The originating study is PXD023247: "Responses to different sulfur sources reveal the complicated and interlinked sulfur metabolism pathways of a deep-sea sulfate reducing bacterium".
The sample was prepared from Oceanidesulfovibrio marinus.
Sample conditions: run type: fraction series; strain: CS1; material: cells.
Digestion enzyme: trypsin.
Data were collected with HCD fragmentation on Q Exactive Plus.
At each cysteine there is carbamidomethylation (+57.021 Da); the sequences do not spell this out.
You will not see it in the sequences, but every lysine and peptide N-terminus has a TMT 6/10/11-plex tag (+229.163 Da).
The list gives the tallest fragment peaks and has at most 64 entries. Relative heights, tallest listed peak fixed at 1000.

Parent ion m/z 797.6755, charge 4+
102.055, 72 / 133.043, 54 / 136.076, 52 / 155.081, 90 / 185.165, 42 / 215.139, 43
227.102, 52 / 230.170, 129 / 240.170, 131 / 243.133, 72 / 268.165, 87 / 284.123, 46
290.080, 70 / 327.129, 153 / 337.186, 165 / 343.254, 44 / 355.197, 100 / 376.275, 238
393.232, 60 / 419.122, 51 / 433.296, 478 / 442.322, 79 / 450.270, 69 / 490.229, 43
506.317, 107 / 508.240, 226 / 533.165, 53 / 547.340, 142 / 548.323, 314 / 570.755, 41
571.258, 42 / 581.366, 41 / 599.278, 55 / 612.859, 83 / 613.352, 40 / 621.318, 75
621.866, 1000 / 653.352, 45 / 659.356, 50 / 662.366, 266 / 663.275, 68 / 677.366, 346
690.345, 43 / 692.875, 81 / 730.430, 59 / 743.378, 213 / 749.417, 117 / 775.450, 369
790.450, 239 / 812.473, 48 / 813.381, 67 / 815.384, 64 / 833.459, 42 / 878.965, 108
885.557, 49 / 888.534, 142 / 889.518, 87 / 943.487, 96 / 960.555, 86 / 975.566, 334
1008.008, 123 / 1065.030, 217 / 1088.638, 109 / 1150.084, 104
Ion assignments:
376.275: y1 +K
433.296: y2 +G
548.323: y3 +D
677.366: y4 +E
790.450: y5 +L
889.518: y6 +V
960.555: y7 +A
343.254: b1 +I
442.322: b2 +V
812.473: b6
692.875: b11 2+
749.417: b12 2+ +L
878.965: b14 2+ +VC
943.487: b15 2+ +E
1008.008: b16 2+ +E
1065.030: b17 2+ +N
1150.084: b19 2+ +VA
659.356: y4-H2O
268.165: int(VPA)
355.197: int(VPAS)
419.122: int(CEE)
533.165: int(CEEN)
102.055: immonium E
133.043: immonium C(cam)
230.170: tag ion
Top hit: IVPASDGRPFDLVCEENVAVLEDGK
Reliability: confident, 99%
Lower-ranked matches: none found
Chemical formula: C134[13C]8H229N33[15N]2O45S; Theoretical neutral mass: 3186.6637 Da; Mass error: +2.9 ppm; Matched intensity: 41%; Measured neutral mass: 3186.673 Da